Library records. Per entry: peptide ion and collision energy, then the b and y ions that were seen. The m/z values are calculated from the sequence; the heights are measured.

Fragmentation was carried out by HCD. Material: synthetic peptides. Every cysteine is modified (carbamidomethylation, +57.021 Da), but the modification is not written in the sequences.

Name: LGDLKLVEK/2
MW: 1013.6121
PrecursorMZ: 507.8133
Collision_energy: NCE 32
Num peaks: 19
147.11 490 y1
171.11 190 b2
276.16 260 y2
286.14 649 b3
308.71 20 y5++
365.25 350 y6++
375.22 180 y3
399.22 120 b4
422.76 270 y7++
451.27 999 y8++
488.31 390 y4
527.32 260 b5
616.40 440 y5
640.40 190 b6
729.49 390 y6
739.47 190 b7
844.51 330 y7
868.51 160 b8
901.54 859 y8

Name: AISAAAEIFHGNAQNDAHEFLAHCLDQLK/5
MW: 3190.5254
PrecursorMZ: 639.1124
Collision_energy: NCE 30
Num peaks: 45
147.11 283 y1
185.13 999 b2
260.20 149 y2
272.16 209 b3
388.26 209 y3
414.23 30 b5
457.23 209 y7++
492.75 30 y8++
503.28 149 y4
527.93 104 y13+++
549.29 30 y9++
604.29 75 y15+++
616.37 164 y5
622.83 104 y10++
627.32 104 b13++
670.65 45 y17+++
687.35 164 y11++
691.35 164 b14++
727.68 119 y19+++
748.37 30 b15++
755.88 358 y12++
773.36 626 y20+++
776.40 522 y6
791.40 298 y13++
822.39 552 y21+++
848.91 75 y14++
860.08 403 y22+++
897.09 89 b25+++
903.09 358 y23+++
905.93 298 y15++
913.46 328 y7
926.77 552 y24+++
950.45 939 y25+++
969.96 75 y16++
974.45 194 b19++
984.49 253 y8
1005.48 104 y17++
1047.98 45 b20++
1062.50 75 y18++
1091.01 611 y19++
1097.58 164 y9
1159.54 209 y20++
1233.07 134 y21++
1244.65 194 y10
1373.69 104 y11

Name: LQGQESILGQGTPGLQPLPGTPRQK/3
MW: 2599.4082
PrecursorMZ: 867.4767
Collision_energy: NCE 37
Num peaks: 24
147.11 20 y1
242.15 200 b2
299.17 120 b3
392.23 180 y7++
427.23 20 b4
528.33 150 y4
556.27 30 b5
629.37 30 y5
643.30 20 b6
686.39 80 y6
694.90 90 y13++
756.39 40 b7
783.45 849 y7
866.48 20 y17++
869.47 20 b8
896.53 80 y8
923.02 10 y18++
993.58 999 y9
1121.64 130 y10
1291.75 60 y12
1388.80 260 y13
1546.87 40 y15
1731.95 40 y17
1845.03 10 y18

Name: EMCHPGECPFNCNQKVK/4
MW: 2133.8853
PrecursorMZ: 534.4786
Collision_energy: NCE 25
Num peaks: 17
147.11 20 y1
378.86 150 y9+++
432.21 60 y10+++
445.73 40 y7++
519.26 60 y8++
526.58 150 y13+++
558.18 20 b4
567.79 999 y9++
572.26 120 y14+++
625.61 360 y15+++
647.81 140 y10++
669.29 30 y16+++
712.33 20 y11++
776.41 20 y6
789.36 90 y13++
841.30 20 b7
890.45 30 y7

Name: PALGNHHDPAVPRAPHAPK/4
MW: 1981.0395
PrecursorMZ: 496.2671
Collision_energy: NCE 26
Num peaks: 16
147.11 71 y1
169.10 285 b2
244.17 500 y2
315.20 71 y3
421.70 500 b8++
464.92 357 y13+++
510.94 71 b15+++
556.62 357 b16+++
567.63 143 y16+++
570.84 999 y11++
580.30 214 b17+++
590.30 214 b6
605.32 928 y17+++
628.35 214 y12++
629.00 785 y18+++
696.88 143 y13++

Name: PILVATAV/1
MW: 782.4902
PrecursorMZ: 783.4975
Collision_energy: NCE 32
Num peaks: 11
189.12 20 y2
211.14 559 b2
290.17 30 y3
324.23 999 b3
361.21 20 y4
423.30 400 b4
460.28 20 y5
494.33 260 b5
573.36 10 y6
595.38 110 b6
666.42 60 b7

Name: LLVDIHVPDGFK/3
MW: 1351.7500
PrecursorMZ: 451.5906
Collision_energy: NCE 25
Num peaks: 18
147.11 60 y1
227.18 200 b2
282.14 40 y5++
346.21 40 b6++
351.20 90 y3
400.21 160 y7++
441.27 20 b4
456.75 240 y8++
466.23 50 y4
514.26 170 y9++
554.35 10 b5
563.28 320 y5
563.80 999 y10++
620.34 380 y11++
662.35 130 y6
691.41 20 b6
799.41 70 y7
1027.52 20 y9

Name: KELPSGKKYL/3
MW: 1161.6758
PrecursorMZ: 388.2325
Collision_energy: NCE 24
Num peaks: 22
132.10 210 y1
212.13 30 y3++
258.14 30 b2
276.18 20 y4++
295.17 70 y2
304.69 100 y5++
348.21 30 y6++
371.23 340 b3
396.73 999 y7++
423.26 110 y3
434.77 140 b8++
453.28 440 y8++
468.28 60 b4
516.30 240 b9++
517.80 809 y9++
551.36 50 y4
555.31 20 b5
608.38 210 y5
612.34 20 b6
695.41 150 y6
740.43 60 b7
792.46 310 y7

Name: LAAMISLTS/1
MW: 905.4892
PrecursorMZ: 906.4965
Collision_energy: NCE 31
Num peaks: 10
185.13 150 b2
207.10 100 y2
256.17 999 b3
320.18 30 y3
387.21 899 b4
500.29 160 b5
520.30 30 y5
587.32 210 b6
700.41 40 b7
801.45 40 b8

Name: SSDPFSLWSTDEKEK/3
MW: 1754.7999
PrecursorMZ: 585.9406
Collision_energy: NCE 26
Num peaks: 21
147.11 30 y1
175.07 210 b2
276.16 20 y2
290.10 130 b3
387.15 20 b4
404.25 30 y3
418.70 30 y7++
511.74 50 y8++
533.29 40 y4
568.29 30 y9++
611.80 70 y10++
648.32 30 y5
685.34 110 y11++
733.86 999 y12++
749.37 60 y6
791.38 500 y13++
834.89 100 y14++
836.40 200 y7
1022.48 130 y8
1135.56 30 y9
1222.59 60 y10

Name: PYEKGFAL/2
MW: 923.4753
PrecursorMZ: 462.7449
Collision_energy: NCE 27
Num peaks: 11
132.10 829 y1
203.14 250 y2
261.12 220 b2
361.68 40 b6++
390.17 110 b3
397.20 280 b7++
518.26 90 b4
535.32 160 y5
664.37 699 y6
722.35 190 b6
827.43 999 y7

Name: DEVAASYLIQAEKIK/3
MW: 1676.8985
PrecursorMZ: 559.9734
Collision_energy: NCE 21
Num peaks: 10
245.08 440 b2
344.15 110 b3
415.18 20 b4
553.33 10 y9++
596.85 70 y10++
632.37 200 y11++
667.89 879 y12++
716.43 20 y6
717.42 999 y13++
829.51 10 y7